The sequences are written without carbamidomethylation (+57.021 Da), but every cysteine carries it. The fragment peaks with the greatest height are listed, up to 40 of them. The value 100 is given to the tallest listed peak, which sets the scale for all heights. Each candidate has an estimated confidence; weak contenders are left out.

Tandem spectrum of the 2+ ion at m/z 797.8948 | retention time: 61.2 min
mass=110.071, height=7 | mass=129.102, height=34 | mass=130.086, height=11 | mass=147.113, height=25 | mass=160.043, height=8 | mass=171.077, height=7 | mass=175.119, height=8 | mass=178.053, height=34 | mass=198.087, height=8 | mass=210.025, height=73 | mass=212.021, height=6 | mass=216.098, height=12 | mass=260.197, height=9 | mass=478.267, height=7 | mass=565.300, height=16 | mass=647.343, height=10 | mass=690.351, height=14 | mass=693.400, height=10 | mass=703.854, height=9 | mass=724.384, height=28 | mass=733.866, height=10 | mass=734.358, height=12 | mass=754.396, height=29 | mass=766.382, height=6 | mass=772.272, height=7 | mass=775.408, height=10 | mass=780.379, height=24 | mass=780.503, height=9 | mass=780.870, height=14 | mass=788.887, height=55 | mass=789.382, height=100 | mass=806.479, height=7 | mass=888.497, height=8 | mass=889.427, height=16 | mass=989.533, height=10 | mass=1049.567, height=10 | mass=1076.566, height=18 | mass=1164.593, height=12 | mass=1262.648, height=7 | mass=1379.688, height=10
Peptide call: QSSQDNELKSSMLK
Conf.: 99%
Calculated monoisotopic mass: 1593.7668 Da
Error: +5.1 ppm
Bonds covered: 10 of 13
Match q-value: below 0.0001
Taxon: Homo sapiens
Peaks accounted for:
  129.102 y1-H2O
  130.086 y1-NH3
  147.113 y1
  198.087 b2-H2O
  216.098 b2
  260.197 y2
  478.267 y4
  565.300 y5
  690.351 y12²⁺
  693.400 y6
  733.866 y13²⁺
  772.272 b7-NH3
  788.887 p-H2O²⁺
  789.382 p-NH3²⁺
  806.479 y7
  1049.567 y9
  1164.593 y10
  1379.688 y12

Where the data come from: Organisms in this study: Homo sapiens and Mus musculus. The peptides result from digestion with trypsin. The instrument was Q Exactive.